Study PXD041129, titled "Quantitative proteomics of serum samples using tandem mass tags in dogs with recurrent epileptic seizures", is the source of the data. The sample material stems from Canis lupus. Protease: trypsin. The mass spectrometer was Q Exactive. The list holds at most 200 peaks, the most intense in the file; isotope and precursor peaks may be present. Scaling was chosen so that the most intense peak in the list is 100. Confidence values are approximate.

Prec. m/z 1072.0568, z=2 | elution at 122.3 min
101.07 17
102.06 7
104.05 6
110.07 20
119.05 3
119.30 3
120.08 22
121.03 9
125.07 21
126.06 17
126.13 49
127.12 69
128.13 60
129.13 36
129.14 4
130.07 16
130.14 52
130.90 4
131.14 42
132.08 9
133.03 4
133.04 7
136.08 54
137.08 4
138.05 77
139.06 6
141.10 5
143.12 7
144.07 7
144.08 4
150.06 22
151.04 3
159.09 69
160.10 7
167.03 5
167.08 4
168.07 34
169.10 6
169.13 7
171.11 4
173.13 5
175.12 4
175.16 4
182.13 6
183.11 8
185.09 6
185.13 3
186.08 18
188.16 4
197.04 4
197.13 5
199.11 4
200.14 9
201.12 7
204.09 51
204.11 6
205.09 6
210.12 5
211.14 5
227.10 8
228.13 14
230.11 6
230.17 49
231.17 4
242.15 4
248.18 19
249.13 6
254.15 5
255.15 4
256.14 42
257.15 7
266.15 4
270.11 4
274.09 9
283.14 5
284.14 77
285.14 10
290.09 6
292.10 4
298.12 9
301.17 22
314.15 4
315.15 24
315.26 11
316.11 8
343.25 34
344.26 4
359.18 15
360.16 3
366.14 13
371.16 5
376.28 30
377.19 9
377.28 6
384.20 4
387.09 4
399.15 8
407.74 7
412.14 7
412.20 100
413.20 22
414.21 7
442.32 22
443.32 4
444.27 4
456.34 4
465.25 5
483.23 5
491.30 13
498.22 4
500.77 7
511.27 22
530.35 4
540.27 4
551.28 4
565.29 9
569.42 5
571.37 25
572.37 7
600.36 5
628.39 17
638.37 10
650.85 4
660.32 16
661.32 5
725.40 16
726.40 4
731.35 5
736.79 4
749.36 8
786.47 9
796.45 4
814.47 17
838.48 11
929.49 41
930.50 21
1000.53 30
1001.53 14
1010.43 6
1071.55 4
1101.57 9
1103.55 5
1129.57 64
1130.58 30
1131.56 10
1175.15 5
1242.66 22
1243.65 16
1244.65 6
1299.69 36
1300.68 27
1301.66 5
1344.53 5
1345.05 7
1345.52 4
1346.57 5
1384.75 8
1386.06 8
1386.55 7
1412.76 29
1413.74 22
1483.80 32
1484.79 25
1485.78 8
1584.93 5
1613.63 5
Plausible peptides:
#1 (tmt)-IVEGWDAEIGLAPWQVM (confidence 0.99)
Modifications: a TMT 6/10/11-plex tag on the N-terminus
Calculated mass: 2142.1023 Da
Precursor error: -1.5 ppm
Matched intensity: 51%
Bond coverage: 15 of 16
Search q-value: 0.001
Peptide ends: one end was not made by the enzyme
Order taken from the database: P13-W14
Peak assignments:
101.07: imm(Q)
102.06: imm(E)
104.05: imm(M)
126.13: tag reporter
127.12: tag reporter
128.13: tag reporter
129.13: tag reporter
129.14: tag reporter
130.14: tag reporter
131.14: tag reporter
150.06: y1
159.09: imm(W)
160.10: imm(W) M+1
230.17: intact tag
231.17: intact tag M+1
242.15: int(GLA)
249.13: y2
315.26: a1
316.11: int(DAE)
343.25: b1
344.26: b1 M+1
359.18: y3-18
377.19: y3
412.20: int(PWQ)
413.20: int(PWQ) M+1
414.21: int(WQV)
442.32: b2
443.32: b2 M+1
511.27: int(PWQV)
571.37: b3
572.37: b3 M+1
628.39: b4
660.32: y5
661.32: y5 M+1
731.35: y6
786.47: a5
796.45: b5-18
814.47: b5
929.49: b6
930.50: b6 M+1
1000.53: b7
1001.53: b7 M+1
1129.57: b8
1130.58: b8 M+1
1242.66: b9
1299.69: b10
1300.68: b10 M+1
1412.76: b11
1483.80: b12
1484.79: b12 M+1